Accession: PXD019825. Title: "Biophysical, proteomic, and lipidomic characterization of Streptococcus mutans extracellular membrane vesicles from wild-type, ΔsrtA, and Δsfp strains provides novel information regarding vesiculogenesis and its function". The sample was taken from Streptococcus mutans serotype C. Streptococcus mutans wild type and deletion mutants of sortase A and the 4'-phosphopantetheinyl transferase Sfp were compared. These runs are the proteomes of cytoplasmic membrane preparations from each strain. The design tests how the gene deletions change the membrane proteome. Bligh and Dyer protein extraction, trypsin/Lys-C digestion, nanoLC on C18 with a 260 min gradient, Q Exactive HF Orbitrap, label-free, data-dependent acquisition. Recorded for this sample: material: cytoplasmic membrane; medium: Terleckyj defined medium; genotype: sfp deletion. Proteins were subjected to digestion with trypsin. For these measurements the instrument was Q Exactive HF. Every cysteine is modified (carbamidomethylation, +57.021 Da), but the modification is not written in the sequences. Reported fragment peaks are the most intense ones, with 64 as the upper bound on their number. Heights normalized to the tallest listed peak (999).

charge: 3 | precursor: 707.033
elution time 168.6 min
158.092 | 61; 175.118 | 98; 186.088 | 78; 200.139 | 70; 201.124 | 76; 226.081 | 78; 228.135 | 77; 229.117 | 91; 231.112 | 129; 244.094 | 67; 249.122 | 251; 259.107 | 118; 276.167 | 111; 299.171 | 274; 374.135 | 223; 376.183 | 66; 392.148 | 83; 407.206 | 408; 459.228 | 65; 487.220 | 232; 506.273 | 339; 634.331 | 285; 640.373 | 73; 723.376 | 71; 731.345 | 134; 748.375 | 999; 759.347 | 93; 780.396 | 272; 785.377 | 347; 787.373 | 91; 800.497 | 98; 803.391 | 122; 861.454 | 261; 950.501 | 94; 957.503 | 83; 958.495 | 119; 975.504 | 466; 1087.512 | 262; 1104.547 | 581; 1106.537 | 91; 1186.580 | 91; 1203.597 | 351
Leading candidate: EFDLLNALVENINQVMTR - 99%
PTMs: none
Theoretical neutral mass: 2118.0779 Da
Share of listed intensity explained: 85%
Bonds covered: 12 of 17
Order taken from the database: E1-D3, L4-A7
Peak annotations:
748.375	y(6)
1104.547	y(9)
975.504	y(8)
407.206	y(3)
1203.597	y(10)
785.377	b(7)-18
506.273	y(4)
634.331	y(5)
299.171	internal-LNA
1087.512	y(9)-17
861.454	y(7)
249.122	a(2)
487.220	b(4)-18
374.135	b(3)-18
731.345	y(6)-17
803.391	b(7)
259.107	b(2)-18
276.167	y(2)
175.118	y(1)
229.117	internal-DL
1186.580	y(10)-17
392.148	b(3)
957.503	y(8)-18
226.081	internal-EN-18
186.088	internal-NA
228.135	internal-LN
201.124	internal-DL-28
200.139	internal-LN-28
244.094	internal-EN
376.183	internal-FDL
158.092	y(1)-17